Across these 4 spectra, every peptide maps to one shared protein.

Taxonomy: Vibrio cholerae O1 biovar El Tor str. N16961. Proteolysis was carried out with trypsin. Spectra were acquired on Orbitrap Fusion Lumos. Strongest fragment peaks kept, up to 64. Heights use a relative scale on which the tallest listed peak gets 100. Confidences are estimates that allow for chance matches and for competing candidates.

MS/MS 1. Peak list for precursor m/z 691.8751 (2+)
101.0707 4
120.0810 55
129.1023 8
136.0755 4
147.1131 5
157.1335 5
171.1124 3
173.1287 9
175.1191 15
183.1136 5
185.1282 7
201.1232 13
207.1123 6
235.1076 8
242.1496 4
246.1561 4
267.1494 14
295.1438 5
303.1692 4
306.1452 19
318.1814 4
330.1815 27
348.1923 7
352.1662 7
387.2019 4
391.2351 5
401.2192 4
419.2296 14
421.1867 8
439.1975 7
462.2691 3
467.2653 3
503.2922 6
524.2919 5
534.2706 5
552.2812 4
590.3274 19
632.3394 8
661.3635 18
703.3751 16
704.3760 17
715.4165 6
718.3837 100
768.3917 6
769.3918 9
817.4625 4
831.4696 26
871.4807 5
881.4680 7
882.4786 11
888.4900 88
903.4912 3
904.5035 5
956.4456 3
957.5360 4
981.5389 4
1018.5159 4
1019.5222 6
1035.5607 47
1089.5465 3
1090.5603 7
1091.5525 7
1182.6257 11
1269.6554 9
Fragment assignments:
* 175.1191 = y1 +R
* 246.1561 = y2 +A
* 503.2922 = y5 +SAV
* 590.3274 = y6 +S
* 661.3635 = y7 +A
* 718.3837 = y8 +G
* 831.4696 = y9 +L
* 888.4900 = y10 +G
* 1035.5607 = y11 +F
* 1182.6257 = y12 +F
* 1269.6554 = y13 +S
* 201.1232 = b2 +IS
* 348.1923 = b3 +F
* 552.2812 = b5 +FG
* 183.1136 = b2-H2O
* 330.1815 = b3-H2O
* 534.2706 = b5-H2O
* 704.3760 = b7-H2O
* 173.1287 = a2
* 171.1124 = internal GL
* 207.1123 = internal SF-CO
* 235.1076 = internal SF
* 242.1496 = internal LGA
* 267.1494 = internal FF-CO
* 295.1438 = internal FF
* 318.1814 = internal FGL
* 352.1662 = internal FFG
* 439.1975 = internal SFFG
* 120.0810 = Imm-F
Best candidate: ISFFGLGASSAVAR
Confidence: very high
Could also be: none in contention
Likely also present: KPELDGQLVADSIASQLER (3+), giving y5 632.3394, y6 703.3751, b7 768.3917, b8 881.4680, y8 903.4912, y9 1018.5159, y10 1089.5465

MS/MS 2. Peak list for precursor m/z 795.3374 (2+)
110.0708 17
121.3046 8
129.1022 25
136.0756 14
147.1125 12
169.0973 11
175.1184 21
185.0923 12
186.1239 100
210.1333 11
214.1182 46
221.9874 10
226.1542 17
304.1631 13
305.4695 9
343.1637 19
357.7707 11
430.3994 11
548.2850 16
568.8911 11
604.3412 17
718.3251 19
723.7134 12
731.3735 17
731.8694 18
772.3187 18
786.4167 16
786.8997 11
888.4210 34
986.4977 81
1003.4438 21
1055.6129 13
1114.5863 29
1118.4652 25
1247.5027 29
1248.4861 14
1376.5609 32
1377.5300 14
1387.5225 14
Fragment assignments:
* 147.1125 = y1 +K
* 548.2850 = y4 +YTH
* 888.4210 = y8
* 1003.4438 = y9 +D
* 1118.4652 = y10 +D
* 1247.5027 = y11 +E
* 1376.5609 = y12 +E
* 214.1182 = b2 +NV
* 343.1637 = b3 +E
* 129.1022 = y1-H2O
* 186.1239 = a2
* 110.0708 = Imm-H
* 136.0756 = Imm-Y
Best candidate: NVEEDDGPDAYTHK
Confidence: very high
Could also be: none in contention

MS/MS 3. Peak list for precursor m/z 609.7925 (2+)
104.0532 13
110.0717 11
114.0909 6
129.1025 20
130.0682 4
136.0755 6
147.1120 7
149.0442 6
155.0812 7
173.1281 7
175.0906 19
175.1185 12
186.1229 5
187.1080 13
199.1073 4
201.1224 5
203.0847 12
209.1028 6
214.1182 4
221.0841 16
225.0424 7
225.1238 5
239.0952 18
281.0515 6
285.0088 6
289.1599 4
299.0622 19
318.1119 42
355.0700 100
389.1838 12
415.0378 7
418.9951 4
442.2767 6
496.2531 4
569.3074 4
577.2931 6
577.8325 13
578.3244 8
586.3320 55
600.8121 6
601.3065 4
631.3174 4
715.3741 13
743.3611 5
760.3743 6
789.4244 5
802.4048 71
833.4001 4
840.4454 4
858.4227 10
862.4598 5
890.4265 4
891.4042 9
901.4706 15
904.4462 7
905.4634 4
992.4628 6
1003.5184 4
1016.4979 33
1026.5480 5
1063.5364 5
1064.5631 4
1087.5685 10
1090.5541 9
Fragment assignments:
* 175.1185 = y1 +R
* 289.1599 = y2 +N
* 586.3320 = y5 +PTV
* 715.3741 = y6 +E
* 802.4048 = y7 +S
* 901.4706 = y8 +V
* 1016.4979 = y9 +D
* 203.0847 = b2 +MA
* 318.1119 = b3 +D
* 569.3074 = y5-NH3
* 175.0906 = a2
* 104.0532 = Imm-M
Best candidate: MADVSEPTVNR
Confidence: very high
Could also be: none in contention

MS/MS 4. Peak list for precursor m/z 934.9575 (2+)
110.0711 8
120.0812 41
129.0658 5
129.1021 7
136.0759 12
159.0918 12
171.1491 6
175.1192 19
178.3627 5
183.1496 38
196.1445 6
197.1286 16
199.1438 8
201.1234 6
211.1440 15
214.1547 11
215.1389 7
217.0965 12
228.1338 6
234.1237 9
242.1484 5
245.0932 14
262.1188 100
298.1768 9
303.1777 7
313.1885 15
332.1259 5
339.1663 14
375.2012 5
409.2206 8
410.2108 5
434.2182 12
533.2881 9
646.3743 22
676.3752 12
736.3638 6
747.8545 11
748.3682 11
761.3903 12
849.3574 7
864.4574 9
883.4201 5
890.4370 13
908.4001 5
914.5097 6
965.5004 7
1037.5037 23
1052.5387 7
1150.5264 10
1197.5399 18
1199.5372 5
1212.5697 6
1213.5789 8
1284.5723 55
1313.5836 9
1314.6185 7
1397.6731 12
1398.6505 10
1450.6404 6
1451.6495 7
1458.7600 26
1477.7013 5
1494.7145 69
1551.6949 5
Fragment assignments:
* 175.1192 = y1 +R
* 303.1777 = y2 +Q
* 434.2182 = y3 +M
* 533.2881 = y4 +V
* 646.3743 = y5 +I
* 761.3903 = y6 +D
* 890.4370 = y7 +E
* 1037.5037 = y8 +F
* 1197.5399 = y9 +C[+57.0215]
* 1284.5723 = y10 +S
* 1397.6731 = y11 +I
* 1494.7145 = y12 +P
* 747.8545 = y12²⁺
* 262.1188 = b2 +FN
* 375.2012 = b3 +I
* 1477.7013 = y12-NH3
* 245.0932 = b2-NH3
* 234.1237 = a2
* 183.1496 = internal IP-CO
* 201.1234 = internal IS
* 211.1440 = internal IP
* 228.1338 = internal NI
* 298.1768 = internal PIS
* 120.0812 = Imm-F
Best candidate: FNIPISC[+57.0215]FEDIVMQR
Confidence: very high
Could also be: none in contention

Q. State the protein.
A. HTH-type transcriptional regulator HexR (VC_1148, Q9KSV8).

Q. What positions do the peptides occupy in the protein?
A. MADVSEPTVNR (43-53), NVEEDDGPDAYTHK (84-97), ISFFGLGASSAVAR (131-144), FNIPISCFEDIVMQR (153-167).

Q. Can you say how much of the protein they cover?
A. Sequence coverage: 54/284 residues, 19%.